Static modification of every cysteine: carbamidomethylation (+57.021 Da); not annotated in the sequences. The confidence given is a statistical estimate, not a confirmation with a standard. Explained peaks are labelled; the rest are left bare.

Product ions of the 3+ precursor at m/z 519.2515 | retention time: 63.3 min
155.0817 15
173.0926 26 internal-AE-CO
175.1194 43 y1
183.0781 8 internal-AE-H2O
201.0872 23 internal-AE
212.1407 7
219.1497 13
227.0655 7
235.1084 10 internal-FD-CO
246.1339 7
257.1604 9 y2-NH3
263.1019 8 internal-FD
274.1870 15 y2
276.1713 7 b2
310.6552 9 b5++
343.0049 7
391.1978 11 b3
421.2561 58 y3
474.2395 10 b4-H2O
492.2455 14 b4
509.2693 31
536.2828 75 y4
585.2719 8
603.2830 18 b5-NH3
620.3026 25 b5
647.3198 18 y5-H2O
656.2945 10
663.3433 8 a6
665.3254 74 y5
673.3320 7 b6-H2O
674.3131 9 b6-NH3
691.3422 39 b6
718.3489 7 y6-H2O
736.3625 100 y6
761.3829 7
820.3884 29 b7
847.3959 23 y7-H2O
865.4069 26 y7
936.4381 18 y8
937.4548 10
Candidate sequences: {"KFDTQAEAEDFVR": "99%"}
PTMs: none | Calculated mass: 1554.7314 Da | Backbone bonds with an ion: 11 of 12 | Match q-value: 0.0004 | From protein: Ribonuclease H (BV898_16291, A0A9X6RKZ7) | Position in protein: 35-47 | Protein's organism: Hypsibius exemplaris | Measured neutral mass: 1554.733 Da | Residues the ladder does not order: K1-F2

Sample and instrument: Species listed for the study: Ramazzottius varieornatus and Hypsibius exemplaris. Enzyme used for proteolysis: trypsin. The peptide ions were fragmented by HCD; the mass spectrometer was Orbitrap Exploris 480.